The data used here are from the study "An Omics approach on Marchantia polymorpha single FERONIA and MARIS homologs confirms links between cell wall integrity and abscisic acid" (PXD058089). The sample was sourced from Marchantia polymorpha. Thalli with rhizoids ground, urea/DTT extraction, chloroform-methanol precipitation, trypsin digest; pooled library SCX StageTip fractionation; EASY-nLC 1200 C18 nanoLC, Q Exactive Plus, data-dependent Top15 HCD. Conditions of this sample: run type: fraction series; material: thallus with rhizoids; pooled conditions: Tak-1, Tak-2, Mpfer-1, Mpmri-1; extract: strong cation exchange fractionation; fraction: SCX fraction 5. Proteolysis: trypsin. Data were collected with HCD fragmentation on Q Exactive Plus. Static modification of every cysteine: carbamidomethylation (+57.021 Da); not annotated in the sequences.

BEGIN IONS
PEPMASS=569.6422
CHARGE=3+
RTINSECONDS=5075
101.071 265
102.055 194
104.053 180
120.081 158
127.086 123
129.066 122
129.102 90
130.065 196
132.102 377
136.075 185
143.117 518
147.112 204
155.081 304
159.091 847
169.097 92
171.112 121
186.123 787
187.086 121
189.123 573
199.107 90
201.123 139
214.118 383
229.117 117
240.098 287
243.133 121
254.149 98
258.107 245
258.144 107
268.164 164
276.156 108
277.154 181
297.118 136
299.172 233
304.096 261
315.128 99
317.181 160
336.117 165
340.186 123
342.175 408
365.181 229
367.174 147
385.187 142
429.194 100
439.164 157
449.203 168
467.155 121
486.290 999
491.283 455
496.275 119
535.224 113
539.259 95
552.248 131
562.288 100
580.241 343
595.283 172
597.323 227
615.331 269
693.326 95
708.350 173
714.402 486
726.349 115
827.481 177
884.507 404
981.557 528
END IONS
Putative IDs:
1. NVQPTWPGLVEPLEK (0.99)
Mods: none
Monoisotopic mass: 1705.9039 Da
Precursor mass error: +0.5 ppm
Intensity explained: 63%
Bonds covered: 10 of 14
Protein: oligopeptidase A (AXG93_4079s1310, A0A176VT97)
Residues: 168-182
Ion assignments: immonium Q at 101.071, immonium E at 102.055, internal PG-CO at 127.086, y1-H2O at 129.102, internal GL-CO at 143.117, y1 at 147.112, internal PG at 155.081, immonium W at 159.091, internal GL at 171.112, a2 at 186.123, internal PT at 199.107, internal VE-CO at 201.123, b2 at 214.118, internal VE at 229.117, internal LE at 243.133, y2-H2O at 258.144, internal PGL at 268.164, y2 at 276.156, internal EPL at 340.186, b3 at 342.175, internal PTW-H2O at 367.174, internal PTW at 385.187, y4 at 486.290, y9^2 at 491.283, internal PGLVE at 496.275, internal PTWPG at 539.259, y5-H2O at 597.323, y5 at 615.331, b6-H2O at 708.350, y6 at 714.402, b6 at 726.349, y7 at 827.481, y8 at 884.507, y9 at 981.557
Further peaks fit a co-eluting peptide: MGDYLIEQGI, charge 2, m/z 569.78; its peaks: y1 at 132.102, y2 at 189.123, b3 at 304.096, y3 at 317.181, b4 at 467.155, b5 at 580.241, b6 at 693.326